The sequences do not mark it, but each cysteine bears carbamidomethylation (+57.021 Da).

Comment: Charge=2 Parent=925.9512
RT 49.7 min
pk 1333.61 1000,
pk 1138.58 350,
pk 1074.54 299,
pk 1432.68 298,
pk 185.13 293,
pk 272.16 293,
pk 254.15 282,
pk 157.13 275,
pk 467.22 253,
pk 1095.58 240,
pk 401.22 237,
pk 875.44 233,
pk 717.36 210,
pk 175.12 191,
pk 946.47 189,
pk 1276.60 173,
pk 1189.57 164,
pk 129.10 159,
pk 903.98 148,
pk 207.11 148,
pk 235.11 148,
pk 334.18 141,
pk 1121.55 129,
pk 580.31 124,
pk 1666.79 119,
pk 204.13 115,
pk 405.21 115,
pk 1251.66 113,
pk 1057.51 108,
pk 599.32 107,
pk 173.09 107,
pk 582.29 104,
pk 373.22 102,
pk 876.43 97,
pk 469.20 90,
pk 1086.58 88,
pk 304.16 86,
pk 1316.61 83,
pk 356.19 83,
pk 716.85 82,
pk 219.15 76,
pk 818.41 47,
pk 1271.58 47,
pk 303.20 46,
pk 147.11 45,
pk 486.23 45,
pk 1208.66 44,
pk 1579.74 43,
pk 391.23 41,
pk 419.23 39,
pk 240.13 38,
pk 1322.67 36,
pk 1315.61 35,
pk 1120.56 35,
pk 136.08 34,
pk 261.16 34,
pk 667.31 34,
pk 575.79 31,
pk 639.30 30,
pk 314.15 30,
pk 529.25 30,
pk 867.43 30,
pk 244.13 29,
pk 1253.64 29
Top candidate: AISFVGSDQAGTHIYER
Chance of being right: 0.99
Alternative assignments: none in contention
Modifications: none | Calculated mass: 1849.8959 Da | Error: -4.3 ppm | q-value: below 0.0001 | Protein match: methylmalonate-semialdehyde dehydrogenase (CoA acylating) (DPMN_094828, A0A9D4L5R8) | Position in protein: 244-260 | Protein's organism: Dreissena polymorpha | Measured neutral mass: 1849.888 Da | Order not fixed by the main ion series: A1-I2
Marked peaks: [(136.08, "immonium Y"), (157.13, "a2"), (175.12, "y1"), (185.13, "b2"), (207.11, "int. SF-CO"), (235.11, "int. SF"), (244.13, "int. VGS"), (254.15, "b3-H2O"), (272.16, "b3"), (304.16, "y2"), (334.18, "int. SFV"), (391.23, "a4"), (401.22, "b4-H2O"), (419.23, "b4"), (467.22, "y3"), (529.25, "y9-NH3 2+"), (580.31, "y4"), (667.31, "y12 2+"), (716.85, "y13 2+"), (717.36, "y5"), (818.41, "y6"), (875.44, "y7"), (946.47, "y8"), (1057.51, "y9-NH3"), (1074.54, "y9"), (1189.57, "y10"), (1271.58, "b13"), (1276.60, "y11"), (1315.61, "y12-H2O"), (1316.61, "y12-NH3"), (1333.61, "y12"), (1432.68, "y13"), (1579.74, "y14"), (1666.79, "y15")]

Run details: The sample under study is from Dreissena polymorpha. Digestion protease: trypsin. Source instrument: Q Exactive HF.